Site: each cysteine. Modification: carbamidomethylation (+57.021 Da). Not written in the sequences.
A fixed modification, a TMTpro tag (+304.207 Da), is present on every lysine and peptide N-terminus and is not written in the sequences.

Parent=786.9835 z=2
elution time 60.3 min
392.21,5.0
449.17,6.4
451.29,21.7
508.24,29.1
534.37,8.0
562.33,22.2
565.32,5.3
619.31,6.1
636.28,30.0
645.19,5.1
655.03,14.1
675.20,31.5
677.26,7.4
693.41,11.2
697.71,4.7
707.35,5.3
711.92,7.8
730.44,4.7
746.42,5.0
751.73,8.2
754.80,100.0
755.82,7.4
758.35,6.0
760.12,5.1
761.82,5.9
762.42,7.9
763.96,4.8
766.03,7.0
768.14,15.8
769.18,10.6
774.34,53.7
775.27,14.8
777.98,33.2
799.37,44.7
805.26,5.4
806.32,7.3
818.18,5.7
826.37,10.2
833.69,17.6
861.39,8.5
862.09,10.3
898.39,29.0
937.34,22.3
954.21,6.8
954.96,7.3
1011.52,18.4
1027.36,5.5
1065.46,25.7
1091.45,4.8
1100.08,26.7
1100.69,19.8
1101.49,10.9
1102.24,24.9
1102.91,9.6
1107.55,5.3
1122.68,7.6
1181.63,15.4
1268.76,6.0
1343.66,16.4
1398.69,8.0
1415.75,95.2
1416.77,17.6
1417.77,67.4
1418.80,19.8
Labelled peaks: [(774.34, "b5"), (799.37, "y4"), (777.98, "precursor-H2O^2"), (675.20, "b4"), (636.28, "y3"), (508.24, "y2"), (898.39, "y5"), (1065.46, "b7"), (937.34, "b6"), (562.33, "b3"), (451.29, "y1"), (1011.52, "y6"), (1181.63, "y8"), (775.27, "b5 13C"), (534.37, "a3"), (1122.68, "b8"), (449.17, "b2"), (619.31, "y3-NH3"), (1107.55, "y7-NH3"), (392.21, "b1"), (746.42, "a5")]
Assignment: SGLLVYQGK, near certain, 99%
Formula: C60[13C]14H123N13[15N]4O19
Monoisotopic mass: 1571.9532 Da
Error: -0.5 ppm
Matched intensity: 40%
From protein: NADH-cytochrome b5 reductase 3 (CYB5R3, P00387)
Residues: 146-154
Species: Homo sapiens
Specificity: one end was not made by the enzyme

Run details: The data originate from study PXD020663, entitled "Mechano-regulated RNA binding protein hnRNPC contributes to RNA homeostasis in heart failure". Species of origin: Homo sapiens. The study asks how extracellular matrix remodelling in heart failure changes the RNA-binding protein hnRNPC, its localisation to the sarcomeric Z-disk, and alternative splicing. The proteomics part uses hnRNPC immunoprecipitation and TMT-labelled quantitative proteomics. Cleaved with trypsin. Acquired on Orbitrap Fusion Lumos with CID. Fragments were measured at unit resolution, so match them within 0.5 m/z.